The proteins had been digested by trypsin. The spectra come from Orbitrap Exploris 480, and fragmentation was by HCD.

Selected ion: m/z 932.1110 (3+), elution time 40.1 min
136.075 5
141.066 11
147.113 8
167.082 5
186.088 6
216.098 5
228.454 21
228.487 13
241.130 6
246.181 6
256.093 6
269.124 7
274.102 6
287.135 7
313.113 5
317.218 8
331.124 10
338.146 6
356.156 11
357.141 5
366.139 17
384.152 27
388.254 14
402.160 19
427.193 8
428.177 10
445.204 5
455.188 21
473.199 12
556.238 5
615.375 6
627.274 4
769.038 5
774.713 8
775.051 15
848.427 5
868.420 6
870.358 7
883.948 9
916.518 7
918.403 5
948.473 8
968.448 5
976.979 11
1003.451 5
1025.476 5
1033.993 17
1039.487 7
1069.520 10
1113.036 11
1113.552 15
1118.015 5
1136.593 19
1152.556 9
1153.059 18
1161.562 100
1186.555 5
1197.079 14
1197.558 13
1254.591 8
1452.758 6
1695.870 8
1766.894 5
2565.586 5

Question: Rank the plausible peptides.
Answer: AGGTDAPSANGEAGGESTKGYTAEQVAAVK
Conf.: 99%

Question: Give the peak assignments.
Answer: 136.075 is imm. Y; 147.113 is y1; 186.088 is b3; 216.098 is internal-GGT; 246.181 is y2; 256.093 is internal-GTD-H2O; 269.124 is b4-H2O; 274.102 is internal-GTD; 287.135 is b4; 317.218 is y3; 331.124 is internal-GGTD; 384.152 is b5-H2O; 388.254 is y4; 402.160 is b5; 427.193 is internal-PSANG; 445.204 is a6; 455.188 is b6-H2O; 473.199 is b6; 556.238 is internal-PSANGE; 615.375 is y6; 848.427 is y17++; 883.948 is y18++; 916.518 is y9; 948.473 is y19++; 976.979 is y20++; 1025.476 is y21-NH3++; 1033.993 is y21++; 1069.520 is y22++; 1113.036 is y23++; 1136.593 is y11; 1152.556 is y24-H2O++; 1153.059 is y24-NH3++; 1161.562 is y24++; 1197.079 is y25++; 1254.591 is y26++; 1452.758 is y14; 1695.870 is y17; 1766.894 is y18

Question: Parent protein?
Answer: DnaJ homolog subfamily B member 12 (DNAJB12, Q9NXW2), residues 74 to 103.

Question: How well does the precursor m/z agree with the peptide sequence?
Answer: Taking 932.1090 as the calculated m/z, the error equals +2.1 ppm.

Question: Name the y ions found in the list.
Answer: y1, y2, y3, y4, y6, y9, y11, y14, y17, y18, y19, y20, y21, y22, y23, y24, y25 and y26.